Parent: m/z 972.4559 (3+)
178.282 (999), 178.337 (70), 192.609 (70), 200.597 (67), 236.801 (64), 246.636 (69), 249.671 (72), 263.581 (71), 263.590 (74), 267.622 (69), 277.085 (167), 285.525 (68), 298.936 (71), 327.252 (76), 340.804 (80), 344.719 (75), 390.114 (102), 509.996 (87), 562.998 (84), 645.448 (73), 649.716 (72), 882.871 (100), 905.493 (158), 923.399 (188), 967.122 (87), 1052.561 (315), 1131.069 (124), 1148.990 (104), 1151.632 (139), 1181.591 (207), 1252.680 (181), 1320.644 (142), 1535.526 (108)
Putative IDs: {"EM[Oxidation]MFTSNQAHDQNITVFSESLTGAIK": "55%", "EMM[Oxidation]FTSNQAHDQNITVFSESLTGAIK": "5%", "other": "40%"}
Measured neutral mass: 2914.346 Da
Peak labels for the leading candidate: 277.085 b2; 390.114 b3-H2O; 882.871 b15^2; 905.493 y9; 923.399 b16-H2O^2; 1052.561 y10; 1151.632 y11; 1252.680 y12

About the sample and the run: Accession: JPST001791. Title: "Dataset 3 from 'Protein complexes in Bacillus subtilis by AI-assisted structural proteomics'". The sample was obtained from Bacillus subtilis subsp. subtilis str. 168. Sample conditions: strain: 168; material: cells, soluble proteome; treatment: in-cell crosslinking with DSSO; extract: crosslinked peptides enriched by cation exchange and size exclusion chromatography. Cleaved with trypsin. Measured on Orbitrap Fusion Lumos.